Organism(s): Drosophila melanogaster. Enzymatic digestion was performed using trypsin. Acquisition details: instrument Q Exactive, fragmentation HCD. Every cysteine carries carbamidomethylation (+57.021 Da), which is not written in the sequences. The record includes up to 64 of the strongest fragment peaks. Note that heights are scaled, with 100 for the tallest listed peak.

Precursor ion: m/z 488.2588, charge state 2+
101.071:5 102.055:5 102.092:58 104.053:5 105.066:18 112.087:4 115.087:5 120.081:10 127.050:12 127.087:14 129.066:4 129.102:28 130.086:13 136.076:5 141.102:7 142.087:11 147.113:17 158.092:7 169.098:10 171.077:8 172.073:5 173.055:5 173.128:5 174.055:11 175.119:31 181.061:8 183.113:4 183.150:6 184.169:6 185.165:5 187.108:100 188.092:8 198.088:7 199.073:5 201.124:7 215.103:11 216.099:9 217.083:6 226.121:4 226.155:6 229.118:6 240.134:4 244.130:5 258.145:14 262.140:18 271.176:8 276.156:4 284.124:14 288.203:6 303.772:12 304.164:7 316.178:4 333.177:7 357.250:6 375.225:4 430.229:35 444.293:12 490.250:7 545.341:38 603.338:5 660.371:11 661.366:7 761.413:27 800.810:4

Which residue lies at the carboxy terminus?
The residue is arginine (R).

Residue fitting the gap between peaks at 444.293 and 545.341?
Gap: 101.048 | Match: threonine (T) | Residue mass: 101.048

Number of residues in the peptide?
A total of 9 residues.

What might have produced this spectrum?
DVTDTGVLR [confident, 99%]

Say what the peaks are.
m/z 175.119: y1
m/z 288.203: y2
m/z 444.293: y4
m/z 545.341: y5
m/z 660.371: y6
m/z 761.413: y7
m/z 215.103: b2
m/z 158.092: y1-NH3
m/z 271.176: y2-NH3
m/z 187.108: a2
m/z 240.134: int(TGV-H2O)
m/z 258.145: int(TGV)
m/z 112.087: imm R-NH3